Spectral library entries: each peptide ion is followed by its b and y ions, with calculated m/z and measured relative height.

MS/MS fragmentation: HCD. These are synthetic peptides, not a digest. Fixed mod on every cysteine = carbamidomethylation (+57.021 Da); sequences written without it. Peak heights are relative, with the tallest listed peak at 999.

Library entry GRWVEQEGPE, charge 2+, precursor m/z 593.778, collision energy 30
148.06 10 (y1) | 214.13 50 (b2) | 245.11 999 (y2) |
302.13 350 (y3) | 378.69 10 (b6(2+)) | 400.21 30 (b3) |
431.18 50 (y4) | 443.21 10 (b7(2+)) | 471.73 30 (b8(2+)) |
499.28 150 (b4) | 520.25 10 (b9(2+)) | 559.24 30 (y5) |
628.32 220 (b5) | 756.38 220 (b6) | 885.42 410 (b7) |
942.44 699 (b8)

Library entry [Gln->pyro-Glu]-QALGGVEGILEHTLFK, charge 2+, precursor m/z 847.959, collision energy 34
147.11 180 (y1) | 294.18 280 (y2) | 296.16 290 (b3) |
353.18 529 (b4) | 407.27 100 (y3) | 410.20 999 (b5) |
508.31 190 (y4) | 509.27 200 (b6) | 529.31 40 (y9(2+)) |
638.31 120 (b7) | 645.37 250 (y5) | 671.87 40 (y12(2+)) |
695.34 140 (b8) | 700.38 40 (y13(2+)) | 774.41 160 (y6) |
887.50 310 (y7) | 1000.58 50 (y8) | 1057.60 340 (y9) |
1186.65 360 (y10) | 1285.72 40 (y11) | 1288.65 50 (b13) |
1399.76 50 (y13)

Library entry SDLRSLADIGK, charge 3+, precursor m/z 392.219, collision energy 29
147.11 250 (y1) | 203.07 220 (b2) | 204.13 789 (y2) |
280.15 30 (b5(2+)) | 317.22 739 (y3) | 430.25 110 (y8(2+)) |
432.25 260 (y4) | 472.25 120 (b4) | 486.80 999 (y9(2+)) |
503.28 330 (y5) | 544.31 500 (y10(2+)) | 559.28 200 (b5) |
672.37 170 (b6) | 743.40 40 (b7) | 858.43 130 (b8)

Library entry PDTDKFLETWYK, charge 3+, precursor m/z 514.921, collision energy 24
147.11 133 (y1) | 213.09 133 (b2) | 310.18 67 (y2) |
352.67 133 (b6(2+)) | 409.21 133 (b7(2+)) | 429.16 67 (b4) |
493.75 67 (y7(2+)) | 557.26 133 (b5) | 557.80 67 (y8(2+)) |
597.30 266 (y4) | 665.84 533 (y10(2+)) | 723.35 999 (y11(2+)) |
726.35 400 (y5) | 839.43 266 (y6) | 986.50 133 (y7)

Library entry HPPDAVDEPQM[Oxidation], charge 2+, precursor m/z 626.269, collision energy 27
166.05 430 (y1) | 235.12 40 (b2) | 294.11 70 (y2) |
391.16 739 (y3) | 431.19 10 (b8(2+)) | 447.20 20 (b4) |
518.24 30 (b5) | 520.21 20 (y4) | 543.75 10 (b10(2+)) |
617.30 160 (b6) | 635.23 10 (y5) | 732.33 170 (b7) |
861.37 999 (b8) | 958.43 40 (b9) | 1086.49 360 (b10)

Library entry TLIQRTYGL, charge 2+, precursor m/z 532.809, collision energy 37
132.10 90 (y1) | 189.12 80 (y2) | 215.14 300 (b2) |
609.34 150 (y5) | 612.38 40 (b5) | 713.43 40 (b6) |
737.39 659 (y6) | 850.48 999 (y7) | 876.49 20 (b7) |
933.52 30 (b8) | 963.56 60 (y8)

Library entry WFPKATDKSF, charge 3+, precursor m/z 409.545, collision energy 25
166.09 410 (y1) | 253.12 150 (y2) | 334.15 50 (b2) |
334.67 10 (y6(2+)) | 381.21 70 (y3) | 398.71 160 (y7(2+)) |
447.24 999 (y8(2+)) | 496.24 110 (y4) | 520.77 609 (y9(2+)) |
531.27 30 (b9(2+)) | 597.29 130 (y5) | 668.33 210 (y6) |
796.42 80 (y7) | 893.47 30 (y8)

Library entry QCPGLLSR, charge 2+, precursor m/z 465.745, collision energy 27
175.12 30 (y1) | 262.15 50 (y2) | 289.10 170 (b2) |
321.70 390 (y6(2+)) | 375.24 100 (y3) | 401.72 40 (y7(2+)) |
488.32 30 (y4) | 545.34 80 (y5) | 642.39 999 (y6) |
802.42 30 (y7)

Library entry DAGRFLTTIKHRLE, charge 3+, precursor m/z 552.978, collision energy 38
148.06 150 (y1) | 187.07 60 (b2) | 244.09 10 (b3) |
261.14 20 (y2) | 277.66 190 (y4(2+)) | 330.68 20 (b6(2+)) |
341.70 120 (y5(2+)) | 381.20 20 (b7(2+)) | 398.25 50 (y6(2+)) |
400.19 70 (b4) | 417.25 180 (y3) | 448.77 30 (y7(2+)) |
499.29 20 (y8(2+)) | 547.26 70 (b5) | 552.31 60 (b10(2+)) |
554.30 999 (y4) | 555.84 20 (y9(2+)) | 629.37 40 (y10(2+)) |
660.35 150 (b6) | 682.40 729 (y5) | 698.89 20 (b12(2+)) |
735.93 60 (y12(2+)) | 761.39 140 (b7) | 795.48 170 (y6) |
862.44 250 (b8) | 896.53 90 (y7) | 975.53 70 (b9) |
997.58 40 (y8) | 1103.62 20 (b10)

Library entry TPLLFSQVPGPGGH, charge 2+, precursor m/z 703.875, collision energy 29
156.08 80 (y1) | 199.11 110 (b2) | 312.19 270 (b3) |
367.17 130 (y4) | 424.19 50 (y5) | 425.28 200 (b4) |
521.25 999 (y6) | 572.34 90 (b5) | 620.32 120 (y7) |
653.35 70 (y13(2+)) | 748.37 40 (y8) | 787.43 80 (b7) |
835.41 230 (y9) | 886.50 110 (b8) | 982.47 350 (y10) |
1095.56 130 (y11) | 1208.64 50 (y12)

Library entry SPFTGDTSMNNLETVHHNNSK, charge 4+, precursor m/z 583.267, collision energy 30
147.11 80 (y1) | 185.09 150 (b2) | 234.14 100 (y2) |
300.15 30 (y5(2+)) | 332.16 100 (b3) | 348.19 60 (y3) |
368.68 100 (y6(2+)) | 433.21 100 (b4) | 462.23 190 (y4) |
468.74 200 (y8(2+)) | 490.23 60 (b5) | 513.24 30 (y13(3+)) |
533.26 579 (y9(2+)) | 589.80 569 (y10(2+)) | 599.29 320 (y5) |
605.26 290 (b6) | 646.82 569 (y11(2+)) | 703.84 999 (y12(2+)) |
706.30 200 (b7) | 736.35 330 (y6) | 769.36 300 (y13(2+)) |
793.34 390 (b8) | 812.88 70 (y14(2+)) | 835.42 110 (y7) |
924.38 80 (b9) | 936.46 190 (y8) | 1038.42 60 (b10) |
1065.51 140 (y9) | 1152.46 30 (b11)

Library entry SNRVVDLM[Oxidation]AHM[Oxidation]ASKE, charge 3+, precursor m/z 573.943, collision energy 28
148.06 830 (y1) | 276.16 237 (y2) | 336.18 51 (b6(2+)) |
358.18 68 (b3) | 359.66 203 (y6(2+)) | 363.19 135 (y3) |
392.72 85 (b7(2+)) | 395.18 102 (y7(2+)) | 434.22 152 (y4) |
457.25 68 (b4) | 466.24 152 (b8(2+)) | 468.70 119 (y8(2+)) |
501.76 51 (b9(2+)) | 525.24 931 (y9(2+)) | 570.28 372 (b10(2+)) |
581.26 254 (y5) | 582.75 68 (y10(2+)) | 632.29 51 (y11(2+)) |
643.80 322 (b11(2+)) | 671.35 999 (b6) | 679.32 474 (b12(2+)) |
681.82 186 (y12(2+)) | 718.32 169 (y6) | 722.84 982 (b13(2+)) |
784.43 203 (b7) | 786.88 542 (b14(2+)) | 789.36 186 (y7) |
931.47 68 (b8) | 936.39 34 (y8) | 1002.50 119 (b9) |
1139.56 17 (b10)